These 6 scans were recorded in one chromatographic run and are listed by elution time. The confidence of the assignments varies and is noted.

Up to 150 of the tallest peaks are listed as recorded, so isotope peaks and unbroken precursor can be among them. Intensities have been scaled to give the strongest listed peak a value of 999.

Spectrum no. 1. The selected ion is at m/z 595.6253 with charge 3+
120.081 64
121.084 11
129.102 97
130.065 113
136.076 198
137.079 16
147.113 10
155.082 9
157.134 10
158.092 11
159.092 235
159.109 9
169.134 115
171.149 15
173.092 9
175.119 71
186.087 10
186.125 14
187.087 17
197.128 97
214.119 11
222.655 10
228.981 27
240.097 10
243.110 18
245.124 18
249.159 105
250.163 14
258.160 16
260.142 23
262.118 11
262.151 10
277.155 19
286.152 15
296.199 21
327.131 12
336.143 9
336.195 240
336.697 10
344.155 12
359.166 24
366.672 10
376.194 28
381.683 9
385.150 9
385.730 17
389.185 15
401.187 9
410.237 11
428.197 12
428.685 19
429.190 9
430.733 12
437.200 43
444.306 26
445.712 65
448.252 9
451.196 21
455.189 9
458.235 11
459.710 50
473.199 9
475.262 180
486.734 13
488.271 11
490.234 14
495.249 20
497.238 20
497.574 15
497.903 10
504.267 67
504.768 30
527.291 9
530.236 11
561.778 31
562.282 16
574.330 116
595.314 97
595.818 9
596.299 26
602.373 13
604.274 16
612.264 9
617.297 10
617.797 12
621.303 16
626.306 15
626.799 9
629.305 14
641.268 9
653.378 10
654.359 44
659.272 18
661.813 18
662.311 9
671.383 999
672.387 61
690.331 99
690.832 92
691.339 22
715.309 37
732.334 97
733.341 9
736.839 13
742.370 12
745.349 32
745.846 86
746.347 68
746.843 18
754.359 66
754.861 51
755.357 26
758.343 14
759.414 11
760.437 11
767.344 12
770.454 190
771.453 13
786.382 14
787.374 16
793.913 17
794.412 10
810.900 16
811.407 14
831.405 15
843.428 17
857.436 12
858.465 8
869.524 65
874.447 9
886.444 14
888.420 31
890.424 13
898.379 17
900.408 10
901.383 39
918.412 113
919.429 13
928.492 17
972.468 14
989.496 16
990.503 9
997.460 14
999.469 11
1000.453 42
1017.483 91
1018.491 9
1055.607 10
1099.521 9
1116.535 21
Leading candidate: YLQGAEDFTAEDRLR with an M+1 precursor (99%)
Calculated monoisotopic mass: 1782.8537 Da; Explained intensity: 24%; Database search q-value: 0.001; Precursor neutral mass: 1783.854 Da (M+1 peak)
Labelled peaks:
imm(F) 120.081
imm(F) iso1 121.084
imm(Y) 136.076
imm(Y) iso1 137.079
y1-NH3 158.092
y1 175.119
y3++ 222.655
a2 249.159
a2 iso1 250.163
b2 277.155
y7++ 430.733
y3 444.306
y8++ 504.267
y8++ iso1 504.768
y9++ 561.778
y9++ iso1 562.282
y10-H2O++ 617.297
y10-NH3++ 617.797
y10++ 626.306
y11++ 661.813
y11++ iso1 662.311
y12++ 690.331
y12++ iso1 690.832
y12++ iso2 691.339
y13-H2O++ 745.349
y13-NH3++ 745.846
y13-NH3++ iso1 746.347
y13-NH3++ iso2 746.843
y13++ 754.359
y13++ iso1 754.861
y13++ iso2 755.357
y6 759.414
y14++ 810.900
y14++ iso1 811.407
y7-NH3 843.428

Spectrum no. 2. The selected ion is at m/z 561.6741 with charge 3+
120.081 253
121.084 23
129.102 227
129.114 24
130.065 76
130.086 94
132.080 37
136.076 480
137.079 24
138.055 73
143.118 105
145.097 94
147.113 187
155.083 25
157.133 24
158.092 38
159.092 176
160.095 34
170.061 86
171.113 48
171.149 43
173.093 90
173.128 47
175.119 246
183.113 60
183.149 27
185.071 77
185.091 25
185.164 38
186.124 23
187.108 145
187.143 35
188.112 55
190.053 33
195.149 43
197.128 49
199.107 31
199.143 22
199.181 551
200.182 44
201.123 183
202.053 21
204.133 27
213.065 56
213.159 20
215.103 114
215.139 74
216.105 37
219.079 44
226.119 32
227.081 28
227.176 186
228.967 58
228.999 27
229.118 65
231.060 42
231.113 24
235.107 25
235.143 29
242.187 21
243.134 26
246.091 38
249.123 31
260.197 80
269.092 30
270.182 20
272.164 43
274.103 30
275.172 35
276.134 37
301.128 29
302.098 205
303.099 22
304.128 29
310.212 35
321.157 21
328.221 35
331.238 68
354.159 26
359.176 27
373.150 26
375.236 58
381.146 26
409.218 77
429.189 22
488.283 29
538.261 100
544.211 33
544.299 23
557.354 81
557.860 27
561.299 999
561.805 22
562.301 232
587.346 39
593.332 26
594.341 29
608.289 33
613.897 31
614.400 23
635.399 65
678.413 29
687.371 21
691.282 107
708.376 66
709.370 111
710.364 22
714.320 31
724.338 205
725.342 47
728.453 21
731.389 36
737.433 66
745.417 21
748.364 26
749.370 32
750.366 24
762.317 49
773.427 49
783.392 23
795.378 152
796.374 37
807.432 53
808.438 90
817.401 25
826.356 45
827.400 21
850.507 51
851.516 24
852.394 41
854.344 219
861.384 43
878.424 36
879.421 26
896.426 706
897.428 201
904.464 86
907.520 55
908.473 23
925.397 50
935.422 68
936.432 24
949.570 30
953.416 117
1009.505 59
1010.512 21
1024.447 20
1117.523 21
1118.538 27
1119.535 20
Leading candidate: EVVELPLKK[+14.0157]PELFK (15%); EVVELPLK[+14.0157]KPELFK (15%); anything else (70%)
Precursor neutral mass: 1682.000 Da
Labelled peaks (top candidate):
imm(F) 120.081
imm(F) iso1 121.084
y1-H2O 129.102
y1-NH3 130.086
y1 147.113
a2 201.123
y3++ 204.133
b2 229.118
y9++ 557.354
y9++ iso1 557.860
y10++ 613.897
y10++ iso1 614.400
y11++ 678.413

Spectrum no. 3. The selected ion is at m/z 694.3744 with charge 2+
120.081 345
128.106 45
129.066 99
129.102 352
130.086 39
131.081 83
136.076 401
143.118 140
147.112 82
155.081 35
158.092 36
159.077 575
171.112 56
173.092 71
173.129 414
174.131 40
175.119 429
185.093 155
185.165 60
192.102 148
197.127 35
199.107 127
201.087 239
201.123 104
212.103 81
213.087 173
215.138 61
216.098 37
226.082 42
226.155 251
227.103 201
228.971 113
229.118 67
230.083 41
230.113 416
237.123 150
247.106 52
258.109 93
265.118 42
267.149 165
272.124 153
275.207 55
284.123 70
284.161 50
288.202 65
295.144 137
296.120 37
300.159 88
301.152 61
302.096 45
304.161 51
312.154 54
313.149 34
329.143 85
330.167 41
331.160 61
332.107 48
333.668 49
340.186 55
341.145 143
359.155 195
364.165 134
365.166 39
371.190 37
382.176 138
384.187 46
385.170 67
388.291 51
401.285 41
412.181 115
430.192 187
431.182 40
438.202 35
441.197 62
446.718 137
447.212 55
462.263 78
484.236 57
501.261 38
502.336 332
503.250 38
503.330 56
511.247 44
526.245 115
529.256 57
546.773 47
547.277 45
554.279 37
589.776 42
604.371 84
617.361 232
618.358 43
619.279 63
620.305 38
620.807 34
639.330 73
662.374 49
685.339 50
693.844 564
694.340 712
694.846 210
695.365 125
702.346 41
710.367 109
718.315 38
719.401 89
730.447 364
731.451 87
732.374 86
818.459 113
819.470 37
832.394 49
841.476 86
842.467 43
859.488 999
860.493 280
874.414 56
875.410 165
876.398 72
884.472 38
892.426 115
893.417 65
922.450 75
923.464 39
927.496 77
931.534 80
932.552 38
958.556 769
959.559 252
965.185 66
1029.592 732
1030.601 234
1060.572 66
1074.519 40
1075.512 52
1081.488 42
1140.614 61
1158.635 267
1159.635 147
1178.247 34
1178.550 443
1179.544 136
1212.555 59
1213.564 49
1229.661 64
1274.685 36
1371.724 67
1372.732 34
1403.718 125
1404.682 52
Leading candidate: not identified
Precursor neutral mass: 1386.734 Da

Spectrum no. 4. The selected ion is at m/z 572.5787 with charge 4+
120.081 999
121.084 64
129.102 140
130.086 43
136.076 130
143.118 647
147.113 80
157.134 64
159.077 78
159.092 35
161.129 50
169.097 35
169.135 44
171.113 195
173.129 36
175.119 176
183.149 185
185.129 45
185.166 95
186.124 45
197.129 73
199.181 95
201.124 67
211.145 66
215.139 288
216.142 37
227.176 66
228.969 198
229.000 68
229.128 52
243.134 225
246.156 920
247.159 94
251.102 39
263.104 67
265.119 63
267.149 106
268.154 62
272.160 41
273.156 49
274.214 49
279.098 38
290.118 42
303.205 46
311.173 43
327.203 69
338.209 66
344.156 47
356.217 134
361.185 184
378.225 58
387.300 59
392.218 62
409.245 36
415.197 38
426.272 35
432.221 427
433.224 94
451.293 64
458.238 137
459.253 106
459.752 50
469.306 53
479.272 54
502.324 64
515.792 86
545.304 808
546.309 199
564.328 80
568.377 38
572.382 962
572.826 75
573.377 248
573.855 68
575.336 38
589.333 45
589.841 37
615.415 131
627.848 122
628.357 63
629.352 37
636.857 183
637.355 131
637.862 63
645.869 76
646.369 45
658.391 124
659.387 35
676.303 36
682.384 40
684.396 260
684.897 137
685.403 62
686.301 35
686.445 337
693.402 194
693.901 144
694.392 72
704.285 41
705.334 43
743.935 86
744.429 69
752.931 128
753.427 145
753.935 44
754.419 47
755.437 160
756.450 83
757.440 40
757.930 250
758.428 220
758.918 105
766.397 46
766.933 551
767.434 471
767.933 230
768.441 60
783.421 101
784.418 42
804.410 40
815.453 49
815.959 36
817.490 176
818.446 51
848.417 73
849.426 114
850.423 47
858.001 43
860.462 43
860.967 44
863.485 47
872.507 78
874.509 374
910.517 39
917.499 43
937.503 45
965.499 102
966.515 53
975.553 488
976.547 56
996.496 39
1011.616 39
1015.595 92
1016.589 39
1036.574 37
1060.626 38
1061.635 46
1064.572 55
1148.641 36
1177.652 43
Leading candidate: ELILVAQHRPN[+0.9840]LFPILADAR (55%); ELILVAQ[+0.9840]HRPNLFPILADAR (40%)
Precursor neutral mass: 2286.286 Da
Labelled peaks (top candidate):
imm(F) 120.081
imm(F) iso1 121.084
int VA-CO 143.118
int LA-CO 157.134
int VA 171.113
y1 175.119
int PI-CO 183.149
int LA 185.129
int LI-CO 199.181
int PI 211.145
a2 215.139
a2 iso1 216.142
int LI 227.176
y2-NH3 229.128
b2 243.134
y2 246.156
y2 iso1 247.159
y5++ 273.156
b3-H2O 338.209
y3-NH3 344.156
b3 356.217
y3 361.185
y7++ 378.225
y4-NH3 415.197
y4 432.221
y4 iso1 433.224
b4-H2O 451.293
b4 469.306
y5 545.304
y5 iso1 546.309
b5 568.377
b11-H2O++ 627.848
b11++ 636.857
b11++ iso1 637.355
b11++ iso2 637.862
y6 658.391
y18+++ 682.384
b12-H2O++ 684.396
b12-H2O++ iso1 684.897
b12-H2O++ iso2 685.403
b12++ 693.402
b12++ iso1 693.901
y7 755.437
b13-H2O++ 757.930
b13-H2O++ iso1 758.428
b13++ 766.933
b13++ iso1 767.434
b13++ iso2 767.933
b13++ iso3 768.441
b14++ 815.453
b14++ iso1 815.959
y15++ 860.462
y15++ iso1 860.967
b15-NH3++ 863.485
y9 1015.595
b9 1060.626
b9 iso1 1061.635

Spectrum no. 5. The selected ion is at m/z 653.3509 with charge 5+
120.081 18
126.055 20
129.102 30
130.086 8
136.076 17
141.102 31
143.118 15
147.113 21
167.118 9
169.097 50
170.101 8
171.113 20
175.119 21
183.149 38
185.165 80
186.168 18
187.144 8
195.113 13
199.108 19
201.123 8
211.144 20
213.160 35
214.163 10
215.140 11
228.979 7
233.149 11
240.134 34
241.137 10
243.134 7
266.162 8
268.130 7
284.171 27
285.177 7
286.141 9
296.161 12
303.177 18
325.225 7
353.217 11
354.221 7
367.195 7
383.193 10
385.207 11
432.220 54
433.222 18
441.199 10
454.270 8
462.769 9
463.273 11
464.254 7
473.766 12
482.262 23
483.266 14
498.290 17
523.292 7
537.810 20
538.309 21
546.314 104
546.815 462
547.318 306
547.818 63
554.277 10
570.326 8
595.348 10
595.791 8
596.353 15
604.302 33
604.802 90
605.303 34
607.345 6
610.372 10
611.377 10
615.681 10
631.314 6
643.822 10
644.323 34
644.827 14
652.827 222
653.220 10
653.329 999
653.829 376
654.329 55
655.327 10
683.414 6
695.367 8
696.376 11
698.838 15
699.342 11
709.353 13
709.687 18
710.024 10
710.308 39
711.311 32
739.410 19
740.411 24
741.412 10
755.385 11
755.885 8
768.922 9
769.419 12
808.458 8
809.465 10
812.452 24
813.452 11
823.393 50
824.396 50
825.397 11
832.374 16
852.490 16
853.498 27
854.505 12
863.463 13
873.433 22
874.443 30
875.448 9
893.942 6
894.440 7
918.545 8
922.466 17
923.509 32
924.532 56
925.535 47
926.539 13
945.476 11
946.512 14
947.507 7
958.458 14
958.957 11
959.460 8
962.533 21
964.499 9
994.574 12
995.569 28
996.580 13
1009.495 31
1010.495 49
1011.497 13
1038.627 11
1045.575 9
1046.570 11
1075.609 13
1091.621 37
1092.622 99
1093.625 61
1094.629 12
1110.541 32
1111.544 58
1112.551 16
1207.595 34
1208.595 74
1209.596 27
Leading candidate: GEK[+14.0157]GAIIELLVPLENYLSAGVHIGTHTC[+57.0215]TR (30%); GE[+14.0157]KGAIIELLVPLENYLSAGVHIGTHTC[+57.0215]TR (10%); anything else (60%)
Precursor neutral mass: 3261.718 Da
Labelled peaks (top candidate):
imm(Y) 136.076
y1 175.119
b9-H2O++ 454.270
b9++ 463.273
b6 570.326
b7 683.414
y13++ 698.838
y13++ iso1 699.342
y19+++ 709.353
y19+++ iso1 709.687
y19+++ iso2 710.024
y14++ 755.385
y14++ iso1 755.885
b8 812.452
b8 iso1 813.452
y7 832.374
y16++ 893.942
y16++ iso1 894.440
y17++ 958.458
y17++ iso1 958.957
y17++ iso2 959.460
b10 1038.627

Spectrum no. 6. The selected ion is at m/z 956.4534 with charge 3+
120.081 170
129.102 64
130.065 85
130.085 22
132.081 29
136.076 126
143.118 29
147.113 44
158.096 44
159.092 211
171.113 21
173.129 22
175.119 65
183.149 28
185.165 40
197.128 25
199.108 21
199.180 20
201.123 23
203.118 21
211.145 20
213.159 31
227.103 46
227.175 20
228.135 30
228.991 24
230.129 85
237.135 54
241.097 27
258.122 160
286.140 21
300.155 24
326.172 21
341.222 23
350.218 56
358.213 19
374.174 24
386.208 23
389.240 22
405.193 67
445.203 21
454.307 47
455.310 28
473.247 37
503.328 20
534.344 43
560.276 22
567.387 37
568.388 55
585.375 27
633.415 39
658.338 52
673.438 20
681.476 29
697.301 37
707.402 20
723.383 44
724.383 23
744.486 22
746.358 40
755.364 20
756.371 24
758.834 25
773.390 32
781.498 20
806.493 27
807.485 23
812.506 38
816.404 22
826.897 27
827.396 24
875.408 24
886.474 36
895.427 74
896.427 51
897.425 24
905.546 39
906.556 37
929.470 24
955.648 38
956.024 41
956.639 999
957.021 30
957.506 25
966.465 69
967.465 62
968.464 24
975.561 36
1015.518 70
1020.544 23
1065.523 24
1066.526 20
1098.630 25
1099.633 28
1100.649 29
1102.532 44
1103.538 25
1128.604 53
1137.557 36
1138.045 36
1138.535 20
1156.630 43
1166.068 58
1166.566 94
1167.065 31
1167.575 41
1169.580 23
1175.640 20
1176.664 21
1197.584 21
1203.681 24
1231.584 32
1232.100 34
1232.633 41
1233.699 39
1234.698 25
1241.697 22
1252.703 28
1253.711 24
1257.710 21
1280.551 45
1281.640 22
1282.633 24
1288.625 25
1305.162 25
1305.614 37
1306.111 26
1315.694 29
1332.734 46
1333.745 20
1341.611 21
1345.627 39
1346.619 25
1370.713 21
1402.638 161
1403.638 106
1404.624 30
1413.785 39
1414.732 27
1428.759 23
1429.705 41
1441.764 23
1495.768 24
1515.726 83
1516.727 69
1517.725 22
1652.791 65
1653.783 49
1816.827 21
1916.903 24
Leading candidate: WAFMGPFLTYHLGGGEGGLEYFFNR with an M+1 precursor (99%)
Calculated monoisotopic mass: 2865.3373 Da; Explained intensity: 31%; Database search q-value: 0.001; Precursor neutral mass: 2866.338 Da (M+1 peak)
Labelled peaks:
imm(F) 120.081
imm(Y) 136.076
imm(W) 159.092
y1 175.119
int LGG 228.135
a2 230.129
b2 258.122
int GLE 300.155
int PFL 358.213
b3 405.193
y5 746.358
y15++ 826.897
y15++ iso1 827.396
y6 875.408
y9 1102.532
y9 iso1 1103.538
y20++ 1137.557
y21++ 1166.068
y21++ iso1 1166.566
y21++ iso2 1167.065
y21++ iso3 1167.575
y10 1231.584
y12 1345.627
y12 iso1 1346.619
y13 1402.638
y13 iso1 1403.638
y14 1515.726
y14 iso1 1516.727
y14 iso2 1517.725
y15 1652.791
y15 iso1 1653.783
y17 1916.903

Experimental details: The sample: organism: Metallosphaera javensis; material: whole cells; treatment: none (host monoculture). Proteolysis was carried out with trypsin. Fragmentation by HCD; spectra measured on Orbitrap Exploris 480.